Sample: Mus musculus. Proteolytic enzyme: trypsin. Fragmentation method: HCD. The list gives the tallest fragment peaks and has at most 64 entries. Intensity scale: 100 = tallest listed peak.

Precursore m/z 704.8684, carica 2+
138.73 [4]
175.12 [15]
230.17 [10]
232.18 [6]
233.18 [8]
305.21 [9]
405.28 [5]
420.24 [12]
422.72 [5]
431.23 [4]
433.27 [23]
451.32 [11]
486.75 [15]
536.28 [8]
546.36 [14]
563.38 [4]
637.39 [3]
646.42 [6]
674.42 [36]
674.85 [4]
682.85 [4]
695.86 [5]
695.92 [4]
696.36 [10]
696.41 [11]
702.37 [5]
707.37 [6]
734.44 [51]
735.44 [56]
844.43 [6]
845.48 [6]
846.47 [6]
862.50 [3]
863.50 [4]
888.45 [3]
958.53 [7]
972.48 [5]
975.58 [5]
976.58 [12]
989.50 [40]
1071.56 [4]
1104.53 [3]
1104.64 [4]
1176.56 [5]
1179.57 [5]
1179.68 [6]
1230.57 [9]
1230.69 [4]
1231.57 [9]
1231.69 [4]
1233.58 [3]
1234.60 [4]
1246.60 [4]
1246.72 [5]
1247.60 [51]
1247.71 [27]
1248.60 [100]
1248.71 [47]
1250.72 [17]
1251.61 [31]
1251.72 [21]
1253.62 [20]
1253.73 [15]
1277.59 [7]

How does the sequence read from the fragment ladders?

Neutral mass 1407.722 Da (precursor m/z 704.8684, 2+).

With water plus a proton (19.018) as the starting point, the y ladder from the C-terminus reads:
y1 175.12: +156.10 = R
y ion 702.37: +527.25 = a stretch of undetermined residues
y ion 888.45: +186.08 = W
y ion 989.50: +101.05 = T
From: last y ion; to: whole peptide (MH+); difference: 419.23 = D with the terminal +304.21

b series, N-terminal end first, starting from the mass of a proton (1.007):
b1 420.24: +419.23 = D with the terminal +304.21
b3 707.37: +287.13 = perhaps M + R, or T + W (order unknown)
b4 844.43: +137.06 = H
b5 972.48: +128.05 = Q
b6 1071.56: +99.08 = V
From the last b ion to the whole peptide (MH+ - H2O): 319.16 = perhaps R + Y (order unknown)

The complement of y 175.12 lies 163.06 from b 1071.56: Y

Spectrum assigned to (+304.21)-DTWHQVYR (calc. 1407.722 Da).

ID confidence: very strong, 99%
Ions assigned: 175.12 y1 | 702.37 y5 | 888.45 y6 | 989.50 y7 | 420.24 b1 | 707.37 b3 | 844.43 b4 | 422.72 b4^2 | 972.48 b5 | 486.75 b5^2 | 1071.56 b6 | 536.28 b6^2 | 695.86 p-18^2 | 696.36 p-17^2 | 305.21 intact tag